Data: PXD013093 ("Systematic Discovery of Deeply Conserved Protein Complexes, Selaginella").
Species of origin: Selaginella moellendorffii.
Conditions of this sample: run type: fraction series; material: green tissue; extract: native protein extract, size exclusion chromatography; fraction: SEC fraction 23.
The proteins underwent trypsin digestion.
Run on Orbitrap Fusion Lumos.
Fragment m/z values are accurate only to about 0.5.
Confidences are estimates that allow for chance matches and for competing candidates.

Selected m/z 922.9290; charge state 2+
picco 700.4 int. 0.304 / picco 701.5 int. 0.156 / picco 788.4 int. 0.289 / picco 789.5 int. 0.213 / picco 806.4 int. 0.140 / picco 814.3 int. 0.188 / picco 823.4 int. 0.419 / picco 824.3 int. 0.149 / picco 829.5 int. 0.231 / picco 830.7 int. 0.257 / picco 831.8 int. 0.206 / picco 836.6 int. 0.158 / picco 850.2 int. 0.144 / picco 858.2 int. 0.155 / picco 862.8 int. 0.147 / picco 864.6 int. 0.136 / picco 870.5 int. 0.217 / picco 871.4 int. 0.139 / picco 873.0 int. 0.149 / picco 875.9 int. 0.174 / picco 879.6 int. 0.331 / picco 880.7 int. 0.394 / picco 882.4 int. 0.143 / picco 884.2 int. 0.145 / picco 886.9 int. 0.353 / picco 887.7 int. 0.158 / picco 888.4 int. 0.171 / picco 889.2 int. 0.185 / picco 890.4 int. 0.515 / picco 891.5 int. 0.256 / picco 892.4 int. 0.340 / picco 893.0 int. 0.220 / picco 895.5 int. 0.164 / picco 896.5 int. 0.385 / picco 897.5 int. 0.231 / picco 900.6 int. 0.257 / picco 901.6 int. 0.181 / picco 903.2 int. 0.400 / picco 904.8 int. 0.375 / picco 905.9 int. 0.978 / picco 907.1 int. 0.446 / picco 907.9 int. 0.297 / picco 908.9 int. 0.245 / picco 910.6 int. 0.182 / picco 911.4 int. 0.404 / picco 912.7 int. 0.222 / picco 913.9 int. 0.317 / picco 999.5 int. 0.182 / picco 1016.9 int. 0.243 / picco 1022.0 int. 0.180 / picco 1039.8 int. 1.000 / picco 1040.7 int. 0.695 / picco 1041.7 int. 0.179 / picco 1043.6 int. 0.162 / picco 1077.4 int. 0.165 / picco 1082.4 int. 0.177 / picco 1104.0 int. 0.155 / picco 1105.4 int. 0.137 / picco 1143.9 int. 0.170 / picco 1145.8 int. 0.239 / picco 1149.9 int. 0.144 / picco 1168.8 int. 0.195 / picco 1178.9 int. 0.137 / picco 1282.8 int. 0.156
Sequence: SIFTNDQPIESYM(+15.99)AGR, 0.45
Measured neutral mass: 1843.843 Da
Peak assignments: 1039.8 -> y9, 1040.7 -> y9 M+1, 823.4 -> y14++, 879.6 -> y15++, 913.9 -> precursor-H2O++, 700.4 -> y6, 788.4 -> b7-H2O, 1145.8 -> b10, 829.5 -> y7, 701.5 -> y6 M+1, 1282.8 -> y11, 806.4 -> b7